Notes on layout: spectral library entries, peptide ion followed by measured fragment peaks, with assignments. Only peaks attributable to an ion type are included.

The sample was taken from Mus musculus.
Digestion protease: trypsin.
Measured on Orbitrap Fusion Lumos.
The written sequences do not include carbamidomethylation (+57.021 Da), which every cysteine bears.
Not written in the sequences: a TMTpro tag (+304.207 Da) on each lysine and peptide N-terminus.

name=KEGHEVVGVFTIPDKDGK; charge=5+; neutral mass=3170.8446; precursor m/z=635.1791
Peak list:
102.055 12 imm(E) / 110.072 19 imm(H) / 120.081 27 imm(F) / 305.216 12 intact tag /
354.219 32 b(4)(3+) / 397.234 100 b(5)(3+) / 423.257 14 y(6)(3+) / 430.257 38 b(6)(3+) /
433.788 6 b(2)(2+) / 451.323 28 y(1) / 462.297 18 b(3)(2+) / 463.284 23 b(7)(3+) /
482.287 42 b(8)(3+) / 508.345 19 y(2) / 528.341 17 y(4)(2+) / 530.826 36 b(4)(2+) /
585.859 8 y(5)(2+) / 595.348 70 b(5)(2+) / 623.374 7 y(3) / 644.882 36 b(6)(2+) /
694.415 28 b(7)(2+) / 722.927 60 b(8)(2+) / 741.449 5 y(8)(2+) / 760.423 7 int(PDKD) /
772.464 19 b(9)(2+) / 846.001 5 b(10)(2+) / 887.518 10 b(11)-H2O(2+)
Estimated confidence: firm

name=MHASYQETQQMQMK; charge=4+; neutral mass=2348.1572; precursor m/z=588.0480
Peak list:
101.071 50 imm(Q) / 104.053 56 imm(M) / 110.072 37 imm(H) / 136.077 6 imm(Y) /
305.216 20 intact tag / 447.725 12 b(5)(2+) / 451.321 100 y(1) / 511.762 23 b(6)(2+) /
576.271 42 b(7)(2+) / 582.363 56 y(2) / 617.800 33 b(8)-H2O(2+) / 626.802 36 b(8)(2+) /
690.841 10 b(9)(2+) / 693.397 29 y(3)-NH3 / 710.426 12 y(3) / 754.861 11 b(10)(2+)
Estimated confidence: firm

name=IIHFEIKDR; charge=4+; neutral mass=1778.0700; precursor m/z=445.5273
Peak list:
110.072 100 imm(H) / 120.081 17 imm(F) / 175.120 22 y(1) / 251.152 4 int(IH) /
257.141 3 int(HF-CO) / 285.136 4 int(HF) / 305.216 17 intact tag / 334.726 7 b(3)(2+) /
390.306 17 a(1) / 416.908 3 y(7)(3+) / 418.301 49 b(1) / 503.390 4 a(2) /
531.386 33 b(2) / 556.326 15 y(6)(2+) / 668.446 3 b(3) / 681.406 4 y(8)(2+)
Estimated confidence: good

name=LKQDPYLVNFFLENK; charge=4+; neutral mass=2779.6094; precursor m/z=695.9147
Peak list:
101.072 8 imm(Q) / 102.056 4 imm(E) / 120.081 82 imm(F) / 136.077 13 imm(Y) /
234.125 7 int(NF-CO) / 262.121 5 int(NF) / 305.215 21 intact tag / 418.301 4 b(1) /
425.806 9 b(2)(2+) / 451.321 37 y(1) / 489.838 6 b(3)(2+) / 547.349 100 b(4)(2+) /
565.366 23 y(2) / 595.878 17 b(5)(2+) / 668.408 8 b(6)-H2O(2+) / 676.398 9 y(3)-H2O /
677.406 91 b(6)(2+) / 733.951 50 b(7)(2+) / 783.481 17 b(8)(2+) / 807.489 16 y(4) /
840.506 14 b(9)(2+)
Estimated confidence: firm

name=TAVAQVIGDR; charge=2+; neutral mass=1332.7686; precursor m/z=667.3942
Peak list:
101.071 12 imm(Q) / 112.087 11 imm(R-NH3) / 158.093 17 y(1)-NH3 / 175.120 100 y(1) /
273.120 6 y(2)-NH3 / 299.173 18 int(VAQ) / 305.216 28 intact tag / 330.141 15 y(3)-NH3 /
347.170 10 y(3) / 370.211 6 int(AVAQ) / 406.264 16 b(1) / 443.229 10 y(4)-NH3 /
460.254 12 y(4) / 477.303 20 b(2) / 559.323 9 y(5) / 576.372 40 b(3) /
647.408 33 b(4) / 687.374 7 y(6) / 747.473 6 a(5) / 758.418 18 y(7) /
775.465 40 b(5) / 857.484 11 y(8) / 874.535 17 b(6) / 928.522 25 y(9)
Estimated confidence: firm

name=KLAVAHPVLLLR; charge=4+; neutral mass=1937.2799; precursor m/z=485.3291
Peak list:
110.072 100 imm(H) / 158.093 8 y(1)-NH3 / 169.135 23 int(PV-CO) / 175.120 21 y(1) /
197.131 14 int(PV) / 227.177 7 int(LL) / 271.178 10 y(2)-NH3 / 310.217 8 int(PVL) /
355.749 7 y(6)(2+) / 425.809 11 b(2)(2+) / 461.325 36 b(3)(2+) / 510.861 33 b(4)(2+) /
514.374 33 y(4) / 546.378 32 b(5)(2+) / 613.441 24 y(5) / 710.492 56 y(6)
Estimated confidence: firm